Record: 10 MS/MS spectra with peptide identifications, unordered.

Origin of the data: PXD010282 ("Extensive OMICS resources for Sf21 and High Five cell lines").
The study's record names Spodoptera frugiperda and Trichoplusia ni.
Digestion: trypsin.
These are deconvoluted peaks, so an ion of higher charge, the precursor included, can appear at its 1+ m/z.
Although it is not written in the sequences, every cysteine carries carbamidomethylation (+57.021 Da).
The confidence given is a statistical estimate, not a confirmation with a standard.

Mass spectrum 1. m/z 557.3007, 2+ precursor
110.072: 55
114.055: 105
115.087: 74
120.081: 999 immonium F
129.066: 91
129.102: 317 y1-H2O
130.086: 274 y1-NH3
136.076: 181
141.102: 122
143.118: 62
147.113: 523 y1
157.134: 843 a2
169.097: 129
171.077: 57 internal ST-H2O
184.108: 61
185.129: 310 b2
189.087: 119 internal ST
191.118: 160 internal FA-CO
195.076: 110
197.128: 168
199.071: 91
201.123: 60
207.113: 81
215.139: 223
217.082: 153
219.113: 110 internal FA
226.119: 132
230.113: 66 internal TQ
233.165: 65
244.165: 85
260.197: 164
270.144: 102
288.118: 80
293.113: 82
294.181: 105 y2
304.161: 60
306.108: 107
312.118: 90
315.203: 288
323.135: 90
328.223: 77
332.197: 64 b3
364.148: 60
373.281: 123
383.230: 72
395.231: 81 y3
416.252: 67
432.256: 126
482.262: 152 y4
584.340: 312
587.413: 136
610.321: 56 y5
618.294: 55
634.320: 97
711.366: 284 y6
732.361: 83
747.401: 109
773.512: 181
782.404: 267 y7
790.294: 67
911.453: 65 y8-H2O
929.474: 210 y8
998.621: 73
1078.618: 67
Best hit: ALFATQSTFK (99%)
Intensity explained: 51%
Bond coverage: 8 of 9
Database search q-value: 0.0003
Neutral mass: 1112.587 Da
Stretches of unproven order: A1-L2

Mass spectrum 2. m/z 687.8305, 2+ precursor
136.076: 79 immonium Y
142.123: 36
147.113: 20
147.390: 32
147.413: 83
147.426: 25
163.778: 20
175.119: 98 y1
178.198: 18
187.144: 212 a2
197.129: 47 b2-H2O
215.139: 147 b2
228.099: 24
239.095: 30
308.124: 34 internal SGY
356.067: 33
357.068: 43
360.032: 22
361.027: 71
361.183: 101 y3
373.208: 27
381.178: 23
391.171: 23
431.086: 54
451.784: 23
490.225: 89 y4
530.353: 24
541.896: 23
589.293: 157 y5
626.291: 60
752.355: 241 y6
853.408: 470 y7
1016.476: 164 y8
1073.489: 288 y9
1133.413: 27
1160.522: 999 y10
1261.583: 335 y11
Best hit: ITSGYTYVEGER (99%)
Intensity explained: 82%
Bond coverage: 10 of 11
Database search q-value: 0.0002
Neutral mass: 1373.646 Da
Stretches of unproven order: G10-E11

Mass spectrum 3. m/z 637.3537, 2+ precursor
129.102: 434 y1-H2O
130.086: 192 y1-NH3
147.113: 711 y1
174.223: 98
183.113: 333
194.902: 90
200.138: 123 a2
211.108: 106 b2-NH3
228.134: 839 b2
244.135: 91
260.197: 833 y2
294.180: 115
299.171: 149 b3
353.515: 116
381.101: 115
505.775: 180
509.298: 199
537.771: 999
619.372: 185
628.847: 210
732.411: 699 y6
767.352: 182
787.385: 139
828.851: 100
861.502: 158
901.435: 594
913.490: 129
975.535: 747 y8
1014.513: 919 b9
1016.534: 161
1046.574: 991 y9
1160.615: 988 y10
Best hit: LNADKTEEILK (99%)
Intensity explained: 65%
Bond coverage: 6 of 10
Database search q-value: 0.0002
Neutral mass: 1272.693 Da
Stretches of unproven order: D4-K5, T6-I9

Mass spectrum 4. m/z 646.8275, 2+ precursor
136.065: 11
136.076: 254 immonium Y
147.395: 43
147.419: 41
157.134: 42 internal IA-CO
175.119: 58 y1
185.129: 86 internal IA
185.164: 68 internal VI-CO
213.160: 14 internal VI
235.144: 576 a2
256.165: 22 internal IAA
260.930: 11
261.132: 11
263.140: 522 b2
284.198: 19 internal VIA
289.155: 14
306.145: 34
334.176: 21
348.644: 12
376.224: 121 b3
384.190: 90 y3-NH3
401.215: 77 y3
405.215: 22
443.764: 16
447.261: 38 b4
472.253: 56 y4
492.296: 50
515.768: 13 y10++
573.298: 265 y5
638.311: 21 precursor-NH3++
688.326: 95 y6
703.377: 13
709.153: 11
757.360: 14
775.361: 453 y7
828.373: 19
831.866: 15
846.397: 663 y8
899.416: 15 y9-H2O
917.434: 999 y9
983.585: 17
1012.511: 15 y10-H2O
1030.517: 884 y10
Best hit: YVIAASDTAPER (99%)
Intensity explained: 94%
Bond coverage: 9 of 11
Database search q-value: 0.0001
Neutral mass: 1291.640 Da
Stretches of unproven order: Y1-V2, P10-E11

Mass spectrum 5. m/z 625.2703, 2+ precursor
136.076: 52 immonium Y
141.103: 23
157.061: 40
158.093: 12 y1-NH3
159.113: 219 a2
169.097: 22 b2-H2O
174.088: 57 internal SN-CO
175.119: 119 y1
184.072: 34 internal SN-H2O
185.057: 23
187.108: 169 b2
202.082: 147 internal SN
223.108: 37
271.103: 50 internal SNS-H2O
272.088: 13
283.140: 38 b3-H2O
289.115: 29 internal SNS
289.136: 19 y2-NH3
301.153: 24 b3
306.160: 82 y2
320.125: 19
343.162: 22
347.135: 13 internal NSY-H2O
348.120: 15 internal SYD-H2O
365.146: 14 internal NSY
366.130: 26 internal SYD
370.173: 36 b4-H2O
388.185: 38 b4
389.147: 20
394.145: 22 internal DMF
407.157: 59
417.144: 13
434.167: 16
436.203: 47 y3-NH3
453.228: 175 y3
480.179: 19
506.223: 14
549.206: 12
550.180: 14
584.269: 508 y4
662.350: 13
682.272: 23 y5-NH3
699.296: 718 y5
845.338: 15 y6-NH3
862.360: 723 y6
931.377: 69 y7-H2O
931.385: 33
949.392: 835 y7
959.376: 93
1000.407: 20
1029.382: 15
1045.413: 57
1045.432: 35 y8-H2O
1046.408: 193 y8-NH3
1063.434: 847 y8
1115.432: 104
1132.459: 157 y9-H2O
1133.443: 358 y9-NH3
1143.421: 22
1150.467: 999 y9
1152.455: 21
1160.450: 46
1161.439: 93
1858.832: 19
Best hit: VSNSYDMFMR (99%)
Intensity explained: 89%
Bond coverage: 9 of 9
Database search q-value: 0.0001
Neutral mass: 1248.526 Da
Stretches of unproven order: none

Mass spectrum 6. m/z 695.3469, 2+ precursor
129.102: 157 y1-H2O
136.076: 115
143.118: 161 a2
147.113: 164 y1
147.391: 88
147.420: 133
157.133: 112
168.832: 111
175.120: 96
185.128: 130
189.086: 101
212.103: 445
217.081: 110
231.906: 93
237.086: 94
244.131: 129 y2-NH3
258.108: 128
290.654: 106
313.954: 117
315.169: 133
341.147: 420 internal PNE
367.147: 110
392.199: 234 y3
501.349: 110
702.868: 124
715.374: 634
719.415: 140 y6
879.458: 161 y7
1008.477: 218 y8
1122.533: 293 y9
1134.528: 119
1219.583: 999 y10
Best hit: GLPNECTLIMNK (99%)
Intensity explained: 49%
Bond coverage: 7 of 11
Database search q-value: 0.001
Neutral mass: 1388.679 Da
Stretches of unproven order: G1-L2, T7-I9, M10-N11

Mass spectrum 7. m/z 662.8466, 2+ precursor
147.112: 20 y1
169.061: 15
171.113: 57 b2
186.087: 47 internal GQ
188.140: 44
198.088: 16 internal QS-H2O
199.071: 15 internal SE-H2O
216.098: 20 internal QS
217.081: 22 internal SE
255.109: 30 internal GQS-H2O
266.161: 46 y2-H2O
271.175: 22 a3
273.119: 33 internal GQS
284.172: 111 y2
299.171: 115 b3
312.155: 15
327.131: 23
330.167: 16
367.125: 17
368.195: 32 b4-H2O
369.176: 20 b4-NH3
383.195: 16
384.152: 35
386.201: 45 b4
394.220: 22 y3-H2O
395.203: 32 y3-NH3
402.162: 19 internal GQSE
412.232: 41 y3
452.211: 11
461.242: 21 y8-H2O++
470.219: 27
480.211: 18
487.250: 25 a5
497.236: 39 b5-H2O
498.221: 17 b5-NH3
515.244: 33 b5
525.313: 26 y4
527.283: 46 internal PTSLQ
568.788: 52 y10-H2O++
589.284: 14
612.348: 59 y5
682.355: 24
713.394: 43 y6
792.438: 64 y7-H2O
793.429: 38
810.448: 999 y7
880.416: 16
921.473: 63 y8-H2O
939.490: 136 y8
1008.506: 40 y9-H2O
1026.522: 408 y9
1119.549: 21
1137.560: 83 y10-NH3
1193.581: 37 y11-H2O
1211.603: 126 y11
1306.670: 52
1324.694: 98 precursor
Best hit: LGQSEPTSLQHK (99%)
Intensity explained: 89%
Bond coverage: 11 of 11
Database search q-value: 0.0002
Neutral mass: 1323.679 Da
Stretches of unproven order: none

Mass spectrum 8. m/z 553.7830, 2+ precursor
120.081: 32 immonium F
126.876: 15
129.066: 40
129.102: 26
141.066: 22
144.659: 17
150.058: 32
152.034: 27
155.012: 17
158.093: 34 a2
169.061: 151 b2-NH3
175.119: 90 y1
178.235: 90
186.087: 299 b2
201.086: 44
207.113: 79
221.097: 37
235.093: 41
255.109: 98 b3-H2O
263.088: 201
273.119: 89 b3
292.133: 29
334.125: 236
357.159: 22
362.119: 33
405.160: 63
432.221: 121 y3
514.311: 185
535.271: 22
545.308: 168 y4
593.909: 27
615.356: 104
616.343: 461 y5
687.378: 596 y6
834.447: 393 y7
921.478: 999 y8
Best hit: GQSFAAIQER (99%)
Intensity explained: 71%
Bond coverage: 7 of 9
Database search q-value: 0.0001
Neutral mass: 1105.551 Da
Stretches of unproven order: G1-Q2, Q8-E9

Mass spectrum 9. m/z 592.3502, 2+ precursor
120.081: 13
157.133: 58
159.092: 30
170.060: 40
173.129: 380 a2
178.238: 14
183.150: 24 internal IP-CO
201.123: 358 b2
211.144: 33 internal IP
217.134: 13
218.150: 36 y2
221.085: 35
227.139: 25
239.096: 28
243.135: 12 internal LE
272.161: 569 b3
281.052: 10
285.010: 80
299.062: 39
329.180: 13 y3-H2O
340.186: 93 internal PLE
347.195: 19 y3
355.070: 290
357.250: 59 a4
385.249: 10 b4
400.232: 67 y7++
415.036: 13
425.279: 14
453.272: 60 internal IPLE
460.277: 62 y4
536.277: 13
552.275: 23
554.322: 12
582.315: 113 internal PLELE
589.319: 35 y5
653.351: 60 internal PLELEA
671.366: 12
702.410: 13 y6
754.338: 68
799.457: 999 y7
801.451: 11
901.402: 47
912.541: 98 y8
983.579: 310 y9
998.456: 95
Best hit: SIAIPLELEAK (99%)
Intensity explained: 78%
Bond coverage: 8 of 10
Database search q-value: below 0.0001
Neutral mass: 1182.686 Da
Stretches of unproven order: S1-I2, A10-K11

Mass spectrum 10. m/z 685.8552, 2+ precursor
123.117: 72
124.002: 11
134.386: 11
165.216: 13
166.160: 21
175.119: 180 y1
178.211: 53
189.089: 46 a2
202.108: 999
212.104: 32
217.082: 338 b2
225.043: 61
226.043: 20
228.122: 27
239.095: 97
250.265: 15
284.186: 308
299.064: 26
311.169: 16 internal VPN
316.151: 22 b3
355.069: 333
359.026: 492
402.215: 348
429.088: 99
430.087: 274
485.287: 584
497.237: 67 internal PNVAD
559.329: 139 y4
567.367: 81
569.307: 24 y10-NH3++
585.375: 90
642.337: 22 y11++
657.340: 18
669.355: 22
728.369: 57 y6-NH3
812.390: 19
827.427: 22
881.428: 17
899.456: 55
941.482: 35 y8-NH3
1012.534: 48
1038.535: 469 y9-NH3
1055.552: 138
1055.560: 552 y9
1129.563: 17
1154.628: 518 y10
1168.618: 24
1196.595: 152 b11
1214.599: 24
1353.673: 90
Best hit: SEVPNVADRVER (90%)
Intensity explained: 37%
Bond coverage: 5 of 11
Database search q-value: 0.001
Neutral mass: 1369.696 Da
Stretches of unproven order: P4-D8, R9-E11